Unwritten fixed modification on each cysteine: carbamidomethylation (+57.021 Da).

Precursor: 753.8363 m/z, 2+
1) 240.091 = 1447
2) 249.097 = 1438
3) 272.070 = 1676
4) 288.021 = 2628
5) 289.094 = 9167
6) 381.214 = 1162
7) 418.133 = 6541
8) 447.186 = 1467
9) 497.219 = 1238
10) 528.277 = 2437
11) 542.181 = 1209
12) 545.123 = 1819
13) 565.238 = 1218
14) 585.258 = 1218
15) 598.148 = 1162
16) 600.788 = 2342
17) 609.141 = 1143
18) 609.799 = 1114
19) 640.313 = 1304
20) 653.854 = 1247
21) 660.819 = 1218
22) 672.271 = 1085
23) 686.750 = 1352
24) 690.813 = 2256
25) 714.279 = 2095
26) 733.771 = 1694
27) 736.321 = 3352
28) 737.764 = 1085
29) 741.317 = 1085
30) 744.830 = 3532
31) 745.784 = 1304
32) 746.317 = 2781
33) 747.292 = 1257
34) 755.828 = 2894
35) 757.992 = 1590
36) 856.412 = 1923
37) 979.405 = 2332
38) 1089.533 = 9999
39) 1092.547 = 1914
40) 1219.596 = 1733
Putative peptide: CQEPAQQHFFSK, 90%
Mods: only the fixed ones | Precursor mass error: -9.4 ppm | Intensity explained: 49% | Order not fixed by the main ion series: C1-Q2, P4-Q6, Q7-H8, F10-K12
Peak labels: 272.070: b2-NH3 | 289.094: b2 | 381.214: y3 | 418.133: b3 | 528.277: y4 | 600.788: y10-H2O++ | 609.799: y10++ | 672.271: b11-NH3++ | 714.279: b6 | 744.830: parent-H2O++ | 979.405: b8 | 1089.533: y9

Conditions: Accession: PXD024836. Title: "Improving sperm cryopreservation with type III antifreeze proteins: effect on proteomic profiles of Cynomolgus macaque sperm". Sample conditions: organism: Macaca fascicularis; material: sperm. Enzyme used for proteolysis: trypsin. MS instrument: timsTOF Pro.